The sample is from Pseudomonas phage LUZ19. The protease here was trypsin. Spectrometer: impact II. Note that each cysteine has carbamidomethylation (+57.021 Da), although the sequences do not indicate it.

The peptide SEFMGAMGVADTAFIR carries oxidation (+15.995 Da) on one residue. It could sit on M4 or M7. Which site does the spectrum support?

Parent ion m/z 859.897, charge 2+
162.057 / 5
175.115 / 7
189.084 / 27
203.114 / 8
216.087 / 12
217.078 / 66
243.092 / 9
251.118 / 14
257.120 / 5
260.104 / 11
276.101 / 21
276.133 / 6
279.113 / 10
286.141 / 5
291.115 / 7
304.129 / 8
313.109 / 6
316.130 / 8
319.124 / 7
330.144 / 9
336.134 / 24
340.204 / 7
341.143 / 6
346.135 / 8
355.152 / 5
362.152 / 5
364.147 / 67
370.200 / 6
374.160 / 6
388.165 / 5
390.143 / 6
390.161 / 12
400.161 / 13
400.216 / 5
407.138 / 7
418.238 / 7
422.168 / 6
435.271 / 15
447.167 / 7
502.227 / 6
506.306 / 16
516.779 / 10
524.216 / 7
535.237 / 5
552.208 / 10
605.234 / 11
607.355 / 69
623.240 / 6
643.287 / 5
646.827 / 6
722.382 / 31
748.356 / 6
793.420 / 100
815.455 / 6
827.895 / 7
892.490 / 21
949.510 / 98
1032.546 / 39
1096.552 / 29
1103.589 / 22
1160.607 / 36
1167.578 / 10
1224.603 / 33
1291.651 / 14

b5 at 552.208, y10 at 1096.552 and y12 at 1224.603 can be explained by M7 but not by M4. SEFMGAM(+15.99)GVADTAFIR, modified at M7.

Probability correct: 99%
Ion assignments:
  435.271 y3
  506.306 y4
  607.355 y5
  722.382 y6
  793.420 y7
  892.490 y8
  949.510 y9
  1096.552 y10
  1167.578 y11
  1224.603 y12
  217.078 b2
  364.147 b3
  552.208 b5
  623.240 b6
  418.238 y3-NH3
  1032.546 y10-CH4SO
  1103.589 y11-CH4SO
  1160.607 y12-CH4SO
  1291.651 y13-CH4SO
  346.135 b3-H2O
  605.234 b6-H2O
  189.084 a2
  524.216 a5
  827.895 parent-CH4SO^2+
  260.104 int. MGA
  276.101 int. GAM(+15.99)
  279.113 int. FM
  286.141 int. VAD
  407.138 int. MGAM(+15.99)